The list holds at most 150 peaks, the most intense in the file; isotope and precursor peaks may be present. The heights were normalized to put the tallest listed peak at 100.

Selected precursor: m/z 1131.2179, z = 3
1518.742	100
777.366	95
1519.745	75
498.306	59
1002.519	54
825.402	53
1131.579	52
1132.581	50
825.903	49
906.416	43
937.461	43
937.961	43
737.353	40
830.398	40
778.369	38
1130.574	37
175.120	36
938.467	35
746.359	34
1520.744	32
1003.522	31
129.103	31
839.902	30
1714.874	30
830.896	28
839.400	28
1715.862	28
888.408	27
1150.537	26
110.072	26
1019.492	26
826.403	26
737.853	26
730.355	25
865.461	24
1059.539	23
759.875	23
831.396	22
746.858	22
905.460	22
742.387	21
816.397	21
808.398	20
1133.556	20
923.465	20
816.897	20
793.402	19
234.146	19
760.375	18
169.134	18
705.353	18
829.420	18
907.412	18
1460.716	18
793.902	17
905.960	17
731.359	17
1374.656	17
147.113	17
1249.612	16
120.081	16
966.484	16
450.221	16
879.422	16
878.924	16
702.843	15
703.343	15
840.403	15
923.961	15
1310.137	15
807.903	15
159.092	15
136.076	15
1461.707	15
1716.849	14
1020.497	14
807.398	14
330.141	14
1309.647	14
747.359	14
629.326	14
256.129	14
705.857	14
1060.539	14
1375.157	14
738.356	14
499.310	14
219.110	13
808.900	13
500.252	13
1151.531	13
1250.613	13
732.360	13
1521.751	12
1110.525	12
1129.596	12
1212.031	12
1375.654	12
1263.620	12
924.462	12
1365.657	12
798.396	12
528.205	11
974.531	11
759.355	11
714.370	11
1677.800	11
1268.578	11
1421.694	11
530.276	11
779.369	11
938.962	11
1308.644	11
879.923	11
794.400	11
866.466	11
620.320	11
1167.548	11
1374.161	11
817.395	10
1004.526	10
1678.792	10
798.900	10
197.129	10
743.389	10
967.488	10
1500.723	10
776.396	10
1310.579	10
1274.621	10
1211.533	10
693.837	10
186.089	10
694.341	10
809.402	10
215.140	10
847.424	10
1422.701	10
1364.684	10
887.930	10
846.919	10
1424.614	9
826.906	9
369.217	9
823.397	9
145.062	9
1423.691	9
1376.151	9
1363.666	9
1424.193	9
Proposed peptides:
1. RLIDYGFHGPTM[+15.9949]SWPVPGTLMIEPTESESK, probability 99%
Monoisotopic mass: 3390.6265 Da
Mass error: +1.6 ppm
Bond coverage: 19 of 29
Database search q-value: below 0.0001
Measured neutral mass: 3390.632 Da
Order not shown by the fragments: R1-D4, Y5-F7, P10-T11, G18-T19, P24-E26, S27-E28
Fragment annotation:
- y14+, 1518.742
- y7+, 777.366
- y14+ isotope, 1519.745
- b4+, 498.306
- b8+, 1002.519
- y8+, 906.416
- b16++, 937.461
- b16++ isotope, 937.961
- b13-H2O++, 737.353
- b14-H2O++, 830.398
- y7+ isotope, 778.369
- b16++ 2nd isotope, 938.467
- b13++, 746.359
- y14+ 2nd isotope, 1520.744
- b8+ isotope, 1003.522
- y1-H2O+, 129.103
- b14++ isotope, 839.902
- y16+, 1714.874
- b14-H2O++ isotope, 830.896
- b14++, 839.400
- y10+, 1150.537
- imm H, 110.072
- y9+, 1019.492
- b13-H2O++ isotope, 737.853
- b7+, 865.461
- b9+, 1059.539
- y14++, 759.875
- b14-H2O++ 2nd isotope, 831.396
- b13++ isotope, 746.858
- y2+, 234.146
- y14++ isotope, 760.375
- internal-PV-CO, 169.134
- y8+ isotope, 907.412
- y1+, 147.113
- imm F, 120.081
- y4+, 450.221
- b15-H2O++ isotope, 879.422
- b15-H2O++, 878.924
- b12++, 702.843
- b12++ isotope, 703.343
- b14++ 2nd isotope, 840.403
- imm W, 159.092
- imm Y, 136.076
- y9+ isotope, 1020.497
- b13++ 2nd isotope, 747.359
- b11++, 629.326
- internal-GPT, 256.129
- b9+ isotope, 1060.539
- b13-H2O++ 2nd isotope, 738.356
- b4+ isotope, 499.310
- y10+ isotope, 1151.531
- y14+ 3rd isotope, 1521.751
- y11+, 1263.620
- a8+, 974.531
- y7-H2O+, 759.355
- b14+, 1677.800
- y13+, 1421.694
- b9++, 530.276
- y7+ 2nd isotope, 779.369
- b16++ 3rd isotope, 938.962
- b15-H2O++ 2nd isotope, 879.923
- b7+ isotope, 866.466
- b11-H2O++, 620.320
- b8+ 2nd isotope, 1004.526
- b14+ isotope, 1678.792
- internal-PV, 197.129
- y14-H2O+, 1500.723
- b12-H2O++, 693.837
- b12-H2O++ isotope, 694.341
- internal-TL, 215.140
- y13+ isotope, 1422.701
- b15++, 887.930
- internal-PGTL, 369.217

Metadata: The enzyme used for digestion was trypsin. Fragmentation method: HCD.